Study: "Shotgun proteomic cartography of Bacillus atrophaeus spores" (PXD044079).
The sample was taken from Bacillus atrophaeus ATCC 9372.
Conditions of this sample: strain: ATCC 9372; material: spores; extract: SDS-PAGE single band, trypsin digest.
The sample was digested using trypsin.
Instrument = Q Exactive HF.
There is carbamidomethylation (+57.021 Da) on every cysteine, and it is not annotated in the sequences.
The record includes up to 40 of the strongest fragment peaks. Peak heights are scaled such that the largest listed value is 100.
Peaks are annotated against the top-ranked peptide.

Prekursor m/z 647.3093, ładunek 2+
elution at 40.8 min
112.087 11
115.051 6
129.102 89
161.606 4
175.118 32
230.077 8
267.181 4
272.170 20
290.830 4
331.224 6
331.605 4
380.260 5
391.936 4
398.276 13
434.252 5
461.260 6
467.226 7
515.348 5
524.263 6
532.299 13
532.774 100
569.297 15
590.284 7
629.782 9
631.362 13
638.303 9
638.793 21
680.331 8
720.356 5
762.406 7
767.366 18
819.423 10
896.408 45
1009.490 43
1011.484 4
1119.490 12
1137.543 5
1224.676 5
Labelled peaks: 112.087 = imm. R-NH3, 115.051 = b2, 175.118 = y1, 230.077 = b3, 331.224 = y2, 461.260 = y3-NH3, 524.263 = y10-NH3 2+, 532.299 = y4-NH3, 532.774 = y10 2+, 590.284 = y11 2+, 631.362 = y5-NH3, 638.303 = precursor-H2O 2+, 638.793 = precursor-NH3 2+, 762.406 = y6-NH3, 819.423 = y7-NH3, 1119.490 = b12
Proposed sequence: GGDGGNGMVAFRR
Estimated confidence: 90%
Modified residues: none
Calculated mass: 1292.6044 Da
Mass error: -0.3 ppm
Bonds covered: 4 of 12
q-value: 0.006
From protein: GTPase Obg (obgE, A0ABM5LZJ7)